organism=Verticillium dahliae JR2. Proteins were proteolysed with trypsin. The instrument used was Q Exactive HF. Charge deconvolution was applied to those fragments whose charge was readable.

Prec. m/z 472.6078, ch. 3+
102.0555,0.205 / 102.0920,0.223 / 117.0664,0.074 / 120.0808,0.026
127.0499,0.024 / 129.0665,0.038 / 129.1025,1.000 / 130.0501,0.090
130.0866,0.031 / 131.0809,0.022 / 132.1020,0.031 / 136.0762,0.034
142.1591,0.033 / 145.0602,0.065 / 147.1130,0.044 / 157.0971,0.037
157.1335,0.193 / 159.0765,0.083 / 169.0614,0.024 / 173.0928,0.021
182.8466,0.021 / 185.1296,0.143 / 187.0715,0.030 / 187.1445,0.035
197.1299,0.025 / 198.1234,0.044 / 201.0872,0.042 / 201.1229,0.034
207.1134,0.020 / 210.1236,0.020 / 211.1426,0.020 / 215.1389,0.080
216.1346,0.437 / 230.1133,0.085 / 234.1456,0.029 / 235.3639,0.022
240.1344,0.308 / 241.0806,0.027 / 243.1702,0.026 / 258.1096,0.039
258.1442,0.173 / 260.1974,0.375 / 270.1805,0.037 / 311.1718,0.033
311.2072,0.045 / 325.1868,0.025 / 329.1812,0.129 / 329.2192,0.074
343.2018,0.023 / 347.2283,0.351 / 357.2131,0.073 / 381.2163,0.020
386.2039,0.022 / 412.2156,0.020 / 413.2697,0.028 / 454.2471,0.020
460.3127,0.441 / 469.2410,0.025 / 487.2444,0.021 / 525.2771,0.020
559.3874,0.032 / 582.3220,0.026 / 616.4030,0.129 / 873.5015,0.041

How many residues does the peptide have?
15 residues in total.

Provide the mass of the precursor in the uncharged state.
First m/z − 1.00728, then × 3: 1414.802 Da.

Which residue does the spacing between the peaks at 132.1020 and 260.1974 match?
The observed gap, 128.0954, agrees with the residue mass of lysine (K), 128.0950.

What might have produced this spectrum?
GSIALTGAEGVLSKL
Match confidence: 99%

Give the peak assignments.
132.1020 (y1 +L), 260.1974 (y2 +K), 347.2283 (y3 +S), 460.3127 (y4 +L), 559.3874 (y5 +V), 616.4030 (y6 +G), 873.5015 (y9 +GAE), 145.0602 (b2 +GS), 258.1442 (b3 +I), 329.1812 (b4 +A), 243.1702 (y2-NH3), 329.2192 (y3-H2O), 127.0499 (b2-H2O), 240.1344 (b3-H2O), 311.1718 (b4-H2O), 582.3220 (b7-H2O), 117.0664 (a2), 230.1133 (internal TGA), 258.1096 (internal GAE), 270.1805 (internal GVL), 357.2131 (internal GVLS), 102.0555 (immonium E)

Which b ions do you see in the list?
b2, b3 and b4.

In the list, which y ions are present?
y1, y2, y3, y4, y5, y6 and y9.

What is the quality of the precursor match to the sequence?
Error in ppm: -1.1 (calculated m/z 472.6083).